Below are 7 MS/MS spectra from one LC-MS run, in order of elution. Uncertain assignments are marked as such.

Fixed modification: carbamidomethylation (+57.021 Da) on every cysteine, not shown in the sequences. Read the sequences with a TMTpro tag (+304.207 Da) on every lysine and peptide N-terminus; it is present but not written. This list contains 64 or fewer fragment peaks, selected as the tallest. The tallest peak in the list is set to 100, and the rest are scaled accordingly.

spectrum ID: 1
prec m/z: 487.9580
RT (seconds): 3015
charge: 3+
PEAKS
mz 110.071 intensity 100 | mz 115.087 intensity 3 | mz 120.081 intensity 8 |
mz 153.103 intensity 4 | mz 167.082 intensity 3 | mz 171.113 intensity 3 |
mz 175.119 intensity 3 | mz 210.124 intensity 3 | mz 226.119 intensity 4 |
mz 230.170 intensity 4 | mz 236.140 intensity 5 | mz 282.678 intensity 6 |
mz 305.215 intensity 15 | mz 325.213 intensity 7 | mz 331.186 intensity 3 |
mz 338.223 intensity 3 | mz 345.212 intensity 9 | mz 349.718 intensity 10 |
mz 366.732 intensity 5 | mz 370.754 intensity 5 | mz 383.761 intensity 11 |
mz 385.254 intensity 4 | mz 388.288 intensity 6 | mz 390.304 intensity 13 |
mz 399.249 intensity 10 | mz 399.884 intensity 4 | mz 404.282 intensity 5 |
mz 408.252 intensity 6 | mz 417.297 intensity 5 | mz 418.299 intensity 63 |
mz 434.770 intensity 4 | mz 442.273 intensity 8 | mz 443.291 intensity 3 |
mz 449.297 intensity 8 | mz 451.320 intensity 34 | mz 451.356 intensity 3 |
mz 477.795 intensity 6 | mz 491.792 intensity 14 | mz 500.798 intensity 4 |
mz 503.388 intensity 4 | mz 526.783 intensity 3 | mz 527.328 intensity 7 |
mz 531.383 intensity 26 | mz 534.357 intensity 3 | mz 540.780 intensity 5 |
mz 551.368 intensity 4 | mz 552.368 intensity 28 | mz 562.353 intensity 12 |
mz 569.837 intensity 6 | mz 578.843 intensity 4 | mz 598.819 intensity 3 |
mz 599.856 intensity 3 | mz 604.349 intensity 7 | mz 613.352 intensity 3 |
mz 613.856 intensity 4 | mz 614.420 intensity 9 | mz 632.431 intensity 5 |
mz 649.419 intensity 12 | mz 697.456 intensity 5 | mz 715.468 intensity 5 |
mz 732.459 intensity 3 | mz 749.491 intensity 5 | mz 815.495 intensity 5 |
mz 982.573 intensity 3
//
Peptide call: IITT[Phospho]PTK 99%
Chemical formula: C51[13C]14H115N10[15N]4O20P
Assignments: 305.22 (cleaved tag); 325.21 (y_3²⁺); 366.73 (y_4-H3PO4²⁺); 390.30 (a_1); 418.30 (b_1); 451.32 (y_1); 503.39 (a_2); 531.38 (b_2); 534.36 (y_2-H2O); 552.37 (y_2); 614.42 (b_3-H2O); 632.43 (b_3); 649.42 (y_3); 715.47 (b_4-H3PO4); 732.46 (y_4-H3PO4)

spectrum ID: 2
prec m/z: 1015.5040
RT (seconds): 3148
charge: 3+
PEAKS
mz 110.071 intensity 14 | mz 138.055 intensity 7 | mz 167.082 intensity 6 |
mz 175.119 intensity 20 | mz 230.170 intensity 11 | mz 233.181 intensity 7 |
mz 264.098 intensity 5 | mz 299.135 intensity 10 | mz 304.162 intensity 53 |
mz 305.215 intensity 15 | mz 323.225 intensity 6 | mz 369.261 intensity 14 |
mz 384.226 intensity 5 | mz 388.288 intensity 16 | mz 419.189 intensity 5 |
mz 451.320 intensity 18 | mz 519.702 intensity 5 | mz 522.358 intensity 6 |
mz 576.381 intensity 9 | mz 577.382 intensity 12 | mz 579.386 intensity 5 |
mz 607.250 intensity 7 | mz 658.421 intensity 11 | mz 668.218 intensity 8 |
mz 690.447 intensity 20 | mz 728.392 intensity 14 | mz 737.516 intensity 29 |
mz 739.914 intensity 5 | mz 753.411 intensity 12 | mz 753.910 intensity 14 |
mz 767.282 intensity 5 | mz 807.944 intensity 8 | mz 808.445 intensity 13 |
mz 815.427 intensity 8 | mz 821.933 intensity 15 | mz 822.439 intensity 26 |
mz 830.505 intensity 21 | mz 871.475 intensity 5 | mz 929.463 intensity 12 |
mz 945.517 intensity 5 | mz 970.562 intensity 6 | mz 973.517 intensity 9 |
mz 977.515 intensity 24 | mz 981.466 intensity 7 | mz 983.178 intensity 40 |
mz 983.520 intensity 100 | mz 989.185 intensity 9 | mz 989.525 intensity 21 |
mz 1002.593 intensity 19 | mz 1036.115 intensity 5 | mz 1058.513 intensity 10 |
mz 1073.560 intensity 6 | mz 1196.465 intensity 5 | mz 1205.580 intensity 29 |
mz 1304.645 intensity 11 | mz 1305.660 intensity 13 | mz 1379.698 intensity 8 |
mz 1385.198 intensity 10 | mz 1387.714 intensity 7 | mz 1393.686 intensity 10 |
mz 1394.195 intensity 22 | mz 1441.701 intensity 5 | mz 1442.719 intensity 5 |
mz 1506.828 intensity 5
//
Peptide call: KPS[Phospho]TEGGEEHVFENSPVLDER 70%; alternatively KPST[Phospho]EGGEEHVFENSPVLDER 25%
Positional isomers that this scan does not fully resolve.
Assignments (first sequence): 110.07 (immonium H); 175.12 (y_1); 299.14 (NSP internal); 304.16 (y_2); 305.22 (cleaved tag); 369.26 (b_1²⁺); 419.19 (y_3); 728.39 (y_6); 737.52 (b_1); 753.41 (b_9-H3PO4²⁺); 753.91 (b_9-H3PO4²⁺ 13C); 815.43 (y_7); 821.93 (b_10-H3PO4²⁺); 822.44 (b_10-H3PO4²⁺ 13C); 871.48 (b_11-H3PO4²⁺); 929.46 (y_8); 1058.51 (y_9); 1205.58 (y_10); 1304.65 (y_11); 1305.66 (y_11 13C); 1441.70 (y_12)

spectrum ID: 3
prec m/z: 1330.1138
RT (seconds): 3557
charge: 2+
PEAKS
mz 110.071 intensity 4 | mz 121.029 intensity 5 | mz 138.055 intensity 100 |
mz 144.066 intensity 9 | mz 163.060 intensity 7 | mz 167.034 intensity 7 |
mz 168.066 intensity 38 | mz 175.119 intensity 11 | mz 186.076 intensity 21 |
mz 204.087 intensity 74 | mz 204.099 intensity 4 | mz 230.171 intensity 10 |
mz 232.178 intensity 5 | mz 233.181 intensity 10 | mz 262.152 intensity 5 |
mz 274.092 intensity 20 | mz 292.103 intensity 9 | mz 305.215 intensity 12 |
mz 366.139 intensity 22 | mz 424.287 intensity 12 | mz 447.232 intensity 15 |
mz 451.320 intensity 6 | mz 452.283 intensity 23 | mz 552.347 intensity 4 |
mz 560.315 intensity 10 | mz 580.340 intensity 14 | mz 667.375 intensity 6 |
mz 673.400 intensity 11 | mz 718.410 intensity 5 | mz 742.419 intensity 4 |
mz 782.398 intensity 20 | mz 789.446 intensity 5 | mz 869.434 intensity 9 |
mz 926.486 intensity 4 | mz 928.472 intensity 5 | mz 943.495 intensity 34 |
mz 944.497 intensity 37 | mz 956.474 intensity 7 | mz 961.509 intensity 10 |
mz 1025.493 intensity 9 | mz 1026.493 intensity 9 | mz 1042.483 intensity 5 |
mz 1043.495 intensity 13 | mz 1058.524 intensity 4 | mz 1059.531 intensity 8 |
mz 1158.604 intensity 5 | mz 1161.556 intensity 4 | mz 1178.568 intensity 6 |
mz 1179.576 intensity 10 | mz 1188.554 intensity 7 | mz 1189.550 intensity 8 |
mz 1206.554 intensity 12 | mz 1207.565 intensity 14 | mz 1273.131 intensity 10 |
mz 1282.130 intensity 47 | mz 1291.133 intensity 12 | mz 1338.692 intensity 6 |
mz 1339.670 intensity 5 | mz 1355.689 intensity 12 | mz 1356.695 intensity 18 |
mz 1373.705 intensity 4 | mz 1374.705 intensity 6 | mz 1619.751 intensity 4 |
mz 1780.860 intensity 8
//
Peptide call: FQSDSSSYPTVDSNS[Phospho]LLGQSR 85%; alternatively FQSDSSSYPTVDS[Phospho]NSLLGQSR 10%
Positional isomers that this scan does not fully resolve.
Chemical formula: C103[13C]7H173N28[15N]2O44P
Assignments (first sequence): 175.12 (y_1); 262.15 (y_2); 305.22 (cleaved tag); 424.29 (a_1); 447.23 (y_4); 452.28 (b_1); 552.35 (a_2); 560.32 (y_5); 580.34 (b_2); 667.38 (b_3); 673.40 (y_6); 742.42 (y_7-H3PO4); 782.40 (b_4); 869.43 (b_5); 928.47 (a_6); 943.50 (y_9-H3PO4); 944.50 (y_9-H3PO4 13C); 956.47 (b_6); 1025.49 (b_7-H2O); 1026.49 (b_7-H2O 13C); 1043.50 (b_7); 1058.52 (y_10-H3PO4); 1178.57 (a_8); 1188.55 (b_8-H2O); 1189.55 (b_8-H2O 13C); 1206.55 (b_8); 1207.57 (b_8 13C); 1355.69 (y_13-H3PO4); 1356.70 (y_13-H3PO4 13C)

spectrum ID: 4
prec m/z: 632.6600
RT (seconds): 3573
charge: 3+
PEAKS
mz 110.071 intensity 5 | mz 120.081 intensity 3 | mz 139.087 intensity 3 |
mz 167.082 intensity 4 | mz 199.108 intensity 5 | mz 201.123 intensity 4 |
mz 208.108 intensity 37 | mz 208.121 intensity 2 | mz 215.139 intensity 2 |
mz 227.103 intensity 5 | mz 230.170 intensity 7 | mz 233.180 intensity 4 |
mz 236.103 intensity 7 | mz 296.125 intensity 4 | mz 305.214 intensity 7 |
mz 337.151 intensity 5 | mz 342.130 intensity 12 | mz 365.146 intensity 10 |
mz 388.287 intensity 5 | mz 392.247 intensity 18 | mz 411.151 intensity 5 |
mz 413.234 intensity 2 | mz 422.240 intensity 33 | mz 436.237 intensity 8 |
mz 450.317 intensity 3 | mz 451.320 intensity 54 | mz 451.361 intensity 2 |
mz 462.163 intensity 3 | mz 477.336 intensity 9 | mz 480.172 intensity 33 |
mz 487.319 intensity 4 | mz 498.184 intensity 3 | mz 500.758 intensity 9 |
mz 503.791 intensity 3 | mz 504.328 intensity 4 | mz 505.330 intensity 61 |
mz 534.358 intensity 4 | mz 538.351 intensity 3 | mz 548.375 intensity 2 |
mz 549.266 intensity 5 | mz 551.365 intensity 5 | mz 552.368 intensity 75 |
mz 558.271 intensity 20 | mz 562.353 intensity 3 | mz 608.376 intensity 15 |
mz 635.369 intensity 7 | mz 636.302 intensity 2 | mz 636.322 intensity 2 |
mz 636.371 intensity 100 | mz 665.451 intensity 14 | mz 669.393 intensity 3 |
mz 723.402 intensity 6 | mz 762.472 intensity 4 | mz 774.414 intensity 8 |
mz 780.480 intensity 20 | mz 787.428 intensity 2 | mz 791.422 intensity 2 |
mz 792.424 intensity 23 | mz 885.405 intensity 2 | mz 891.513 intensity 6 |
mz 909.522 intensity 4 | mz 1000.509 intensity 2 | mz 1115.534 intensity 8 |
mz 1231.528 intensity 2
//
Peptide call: SLMSS[Phospho]PEDLTK 99%
Chemical formula: C66[13C]14H137N14[15N]4O29PS
Assignments: 199.11 (PE-CO internal); 215.14 (LT internal); 227.10 (PE internal); 305.21 (cleaved tag); 342.13 (PED internal); 392.25 (b_1); 451.32 (y_1); 477.34 (a_2); 487.32 (b_2-H2O); 503.79 (y_6²⁺); 505.33 (b_2); 534.36 (y_2-H2O); 552.37 (y_2); 608.38 (a_3); 636.37 (b_3); 665.45 (y_3); 723.40 (b_4); 762.47 (y_4-H2O); 780.48 (y_4); 792.42 (b_5-H3PO4); 891.51 (y_5-H2O); 909.52 (y_5); 1231.53 (b_8)

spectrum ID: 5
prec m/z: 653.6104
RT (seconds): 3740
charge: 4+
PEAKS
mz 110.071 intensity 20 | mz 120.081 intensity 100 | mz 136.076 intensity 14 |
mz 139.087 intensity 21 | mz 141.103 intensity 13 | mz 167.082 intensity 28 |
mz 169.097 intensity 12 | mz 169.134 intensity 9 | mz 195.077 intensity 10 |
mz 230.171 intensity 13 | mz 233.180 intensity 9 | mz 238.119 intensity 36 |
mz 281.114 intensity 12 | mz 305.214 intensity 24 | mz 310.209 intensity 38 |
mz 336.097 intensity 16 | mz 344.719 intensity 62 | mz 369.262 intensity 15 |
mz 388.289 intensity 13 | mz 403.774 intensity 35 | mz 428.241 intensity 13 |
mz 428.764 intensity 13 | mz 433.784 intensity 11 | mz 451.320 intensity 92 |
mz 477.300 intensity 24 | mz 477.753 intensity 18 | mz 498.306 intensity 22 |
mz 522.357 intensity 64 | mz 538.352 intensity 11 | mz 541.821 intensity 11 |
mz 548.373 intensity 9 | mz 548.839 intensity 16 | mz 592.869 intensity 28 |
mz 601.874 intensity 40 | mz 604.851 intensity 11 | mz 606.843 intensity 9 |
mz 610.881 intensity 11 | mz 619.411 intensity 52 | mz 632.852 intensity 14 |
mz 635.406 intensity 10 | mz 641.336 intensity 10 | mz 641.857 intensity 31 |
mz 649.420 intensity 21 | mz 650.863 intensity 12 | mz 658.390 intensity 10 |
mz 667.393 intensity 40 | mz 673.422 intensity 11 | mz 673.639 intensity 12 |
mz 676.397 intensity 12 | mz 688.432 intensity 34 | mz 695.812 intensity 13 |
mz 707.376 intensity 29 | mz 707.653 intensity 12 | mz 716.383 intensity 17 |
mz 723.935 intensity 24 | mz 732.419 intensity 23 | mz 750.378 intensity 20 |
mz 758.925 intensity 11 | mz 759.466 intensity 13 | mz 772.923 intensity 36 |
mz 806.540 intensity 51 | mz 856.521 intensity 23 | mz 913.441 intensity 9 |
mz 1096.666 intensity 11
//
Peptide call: KS[Phospho]PPTTMLLPAS[Phospho]PAK 98%
Chemical formula: C93[13C]21H196N20[15N]6O35P2S
Assignments: 141.10 (PA-CO internal); 169.10 (PA internal); 305.21 (cleaved tag); 310.21 (y_3²⁺); 336.10 (PAS[Phospho] internal); 344.72 (y_4-H3PO4²⁺); 369.26 (b_1²⁺); 403.77 (b_2-H3PO4²⁺); 428.76 (y_6-H3PO4²⁺); 451.32 (y_1); 477.75 (y_6²⁺); 522.36 (y_2); 601.87 (b_6-H3PO4²⁺); 619.41 (y_3); 641.34 (PPTTML internal); 641.86 (b_6-H2O²⁺); 650.86 (b_6²⁺); 667.39 (b_7-H3PO4²⁺); 688.43 (y_4-H3PO4); 707.38 (b_7-H2O²⁺); 716.38 (b_7²⁺); 723.94 (b_8-H3PO4²⁺); 759.47 (y_5-H3PO4); 772.92 (b_8²⁺); 806.54 (b_2-H3PO4); 856.52 (y_6-H3PO4)

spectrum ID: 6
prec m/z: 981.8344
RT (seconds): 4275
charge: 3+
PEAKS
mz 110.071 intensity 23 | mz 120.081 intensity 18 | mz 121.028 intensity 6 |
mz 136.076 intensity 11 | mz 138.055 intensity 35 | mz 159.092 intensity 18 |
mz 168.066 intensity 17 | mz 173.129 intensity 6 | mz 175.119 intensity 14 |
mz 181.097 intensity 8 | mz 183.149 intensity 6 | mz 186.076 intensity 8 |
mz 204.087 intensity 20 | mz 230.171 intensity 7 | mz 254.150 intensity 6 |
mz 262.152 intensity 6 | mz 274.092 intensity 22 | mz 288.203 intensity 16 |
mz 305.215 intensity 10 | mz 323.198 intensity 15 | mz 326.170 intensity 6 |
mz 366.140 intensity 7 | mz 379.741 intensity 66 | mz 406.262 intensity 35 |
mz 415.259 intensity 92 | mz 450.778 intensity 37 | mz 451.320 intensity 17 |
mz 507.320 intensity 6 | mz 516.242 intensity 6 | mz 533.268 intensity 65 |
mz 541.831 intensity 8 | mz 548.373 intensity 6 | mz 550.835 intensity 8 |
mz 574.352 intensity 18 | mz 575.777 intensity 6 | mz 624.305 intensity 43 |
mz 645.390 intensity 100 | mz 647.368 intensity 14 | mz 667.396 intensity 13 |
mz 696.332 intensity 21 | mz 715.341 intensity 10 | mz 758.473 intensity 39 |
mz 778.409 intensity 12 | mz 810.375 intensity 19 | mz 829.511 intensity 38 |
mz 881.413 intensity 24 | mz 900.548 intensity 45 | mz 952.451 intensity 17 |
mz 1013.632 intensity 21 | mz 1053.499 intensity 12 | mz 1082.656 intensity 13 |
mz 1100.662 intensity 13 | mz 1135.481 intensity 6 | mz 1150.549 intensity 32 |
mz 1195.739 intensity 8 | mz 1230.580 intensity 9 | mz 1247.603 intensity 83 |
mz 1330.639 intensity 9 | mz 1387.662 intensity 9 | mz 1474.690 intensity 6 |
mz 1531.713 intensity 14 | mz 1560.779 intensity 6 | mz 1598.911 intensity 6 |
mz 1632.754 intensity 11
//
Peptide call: TPAALAALSLTGSGT[Phospho]PPTAANYPSSSR 85%; alternatively TPAALAALSLTGS[Phospho]GTPPTAANYPSSSR 15%
Positional isomers that this scan does not fully resolve.
Chemical formula: C118[13C]7H205N32[15N]2O45P
Assignments (first sequence): 136.08 (immonium Y); 175.12 (y_1); 262.15 (y_2); 305.22 (cleaved tag); 406.26 (b_1); 516.24 (y_5-NH3); 533.27 (y_5); 574.35 (b_3); 575.78 (y_11²⁺); 624.31 (y_12²⁺); 645.39 (b_4); 696.33 (y_6); 758.47 (b_5); 810.38 (y_7); 829.51 (b_6); 881.41 (y_8); 900.55 (b_7); 952.45 (y_9); 1013.63 (b_8); 1053.50 (y_10); 1082.66 (b_9-H2O); 1100.66 (b_9); 1150.55 (y_11); 1195.74 (b_10-H2O); 1230.58 (y_12-NH3); 1247.60 (y_12); 1330.64 (y_13-H3PO4); 1387.66 (y_14-H3PO4); 1474.69 (y_15-H3PO4); 1531.71 (y_16-H3PO4); 1598.91 (b_15-H3PO4); 1632.75 (y_17-H3PO4)

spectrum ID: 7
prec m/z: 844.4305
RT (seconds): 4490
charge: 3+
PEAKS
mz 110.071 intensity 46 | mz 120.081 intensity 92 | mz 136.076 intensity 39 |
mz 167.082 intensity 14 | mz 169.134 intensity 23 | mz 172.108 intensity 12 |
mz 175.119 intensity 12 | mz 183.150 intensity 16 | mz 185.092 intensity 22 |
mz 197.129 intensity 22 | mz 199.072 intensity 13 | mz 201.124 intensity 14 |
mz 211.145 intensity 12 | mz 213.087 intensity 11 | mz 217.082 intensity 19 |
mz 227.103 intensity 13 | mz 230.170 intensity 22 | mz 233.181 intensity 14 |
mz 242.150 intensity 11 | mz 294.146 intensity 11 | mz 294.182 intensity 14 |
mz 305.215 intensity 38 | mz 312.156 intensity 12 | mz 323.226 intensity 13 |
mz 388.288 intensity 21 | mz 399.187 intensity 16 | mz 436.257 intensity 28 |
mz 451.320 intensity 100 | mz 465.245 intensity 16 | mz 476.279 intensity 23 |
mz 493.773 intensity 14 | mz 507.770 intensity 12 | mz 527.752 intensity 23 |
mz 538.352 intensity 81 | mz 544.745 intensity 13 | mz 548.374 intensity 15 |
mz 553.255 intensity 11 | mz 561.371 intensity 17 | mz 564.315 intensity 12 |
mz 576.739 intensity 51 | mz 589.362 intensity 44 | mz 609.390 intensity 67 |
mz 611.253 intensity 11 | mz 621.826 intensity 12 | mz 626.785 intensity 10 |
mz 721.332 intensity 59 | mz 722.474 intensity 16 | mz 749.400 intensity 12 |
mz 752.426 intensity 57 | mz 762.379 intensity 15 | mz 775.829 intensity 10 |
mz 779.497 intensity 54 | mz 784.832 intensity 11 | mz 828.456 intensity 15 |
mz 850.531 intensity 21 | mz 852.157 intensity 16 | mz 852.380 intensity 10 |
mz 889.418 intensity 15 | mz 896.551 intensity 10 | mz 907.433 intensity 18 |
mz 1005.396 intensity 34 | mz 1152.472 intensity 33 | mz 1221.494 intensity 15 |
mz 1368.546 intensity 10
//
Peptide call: MSS[Phospho]NSNFSEVTLAGLASK 40%; alternatively MSSNS[Phospho]NFSEVTLAGLASK 30%; alternatively MS[Phospho]SNSNFSEVTLAGLASK 25%
Positional isomers that this scan does not fully resolve.
Assignments (first sequence): 120.08 (immonium F); 242.15 (LAG internal); 305.22 (cleaved tag); 436.26 (b_1); 451.32 (y_1); 538.35 (y_2); 609.39 (y_3); 722.47 (y_4); 779.50 (y_5); 850.53 (y_6); 907.43 (b_6-H3PO4); 1005.40 (b_6); 1152.47 (b_7); 1221.49 (b_8-H2O); 1368.55 (b_9)

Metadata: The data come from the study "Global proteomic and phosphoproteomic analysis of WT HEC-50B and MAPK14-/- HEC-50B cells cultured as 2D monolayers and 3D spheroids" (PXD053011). The biological source of the sample is Homo sapiens. Sample details: strain: HEC-50B; material: cells; time: 12 days culture; extract: phosphopeptides (Fe-NTA enrichment); mixed conditions: wild type and MAPK14 knockout, 2D monolayer and 3D spheroid; fraction: 3. Digestion of the proteins employed trypsin. The spectra come from Orbitrap Exploris 480, and fragmentation was by HCD.